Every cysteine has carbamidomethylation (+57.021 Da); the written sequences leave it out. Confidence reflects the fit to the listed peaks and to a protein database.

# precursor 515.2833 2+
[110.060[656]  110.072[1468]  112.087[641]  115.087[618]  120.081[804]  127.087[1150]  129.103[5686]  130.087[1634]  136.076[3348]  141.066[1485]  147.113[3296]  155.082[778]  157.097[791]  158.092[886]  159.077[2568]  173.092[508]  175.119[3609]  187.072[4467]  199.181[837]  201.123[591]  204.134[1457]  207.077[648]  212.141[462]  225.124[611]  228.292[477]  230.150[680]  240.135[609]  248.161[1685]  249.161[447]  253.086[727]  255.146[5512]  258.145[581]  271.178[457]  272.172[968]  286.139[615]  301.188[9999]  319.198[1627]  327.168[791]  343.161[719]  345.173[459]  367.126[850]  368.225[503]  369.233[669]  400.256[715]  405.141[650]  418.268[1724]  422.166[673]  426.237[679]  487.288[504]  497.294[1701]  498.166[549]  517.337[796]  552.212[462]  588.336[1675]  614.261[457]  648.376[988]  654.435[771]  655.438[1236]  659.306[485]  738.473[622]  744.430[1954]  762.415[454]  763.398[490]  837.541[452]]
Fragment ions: y1 +K at 147.113; y2 +G at 204.134; y3 +P at 301.188; y4 +V at 400.256; y5 +S at 487.288; y6 +T at 588.336; y8 +GV at 744.430; b2 +GE at 187.072; b3 +V at 286.139; b4 +G at 343.161; y1-H2O at 129.103; y1-NH3 at 130.087; a2 at 159.077; a3 at 258.145
Interpretation: GEVGVTSVPGK
Match confidence: 0.99
Other contenders: none in contention
Elemental formula: C44H76N12O16 | Calculated monoisotopic mass: 1028.5502 Da | Mass error: +1.8 ppm | Cleavages seen: 9 of 10 | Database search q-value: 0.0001

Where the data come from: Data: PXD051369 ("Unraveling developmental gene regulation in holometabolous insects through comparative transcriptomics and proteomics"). Species sampled: Bombyx mori. The sample: material: whole animal; time: pupa, day 3 post-pupation; stage: pupa. The enzyme used for digestion was trypsin. Which instrument and fragmentation? Orbitrap Exploris 480 and HCD.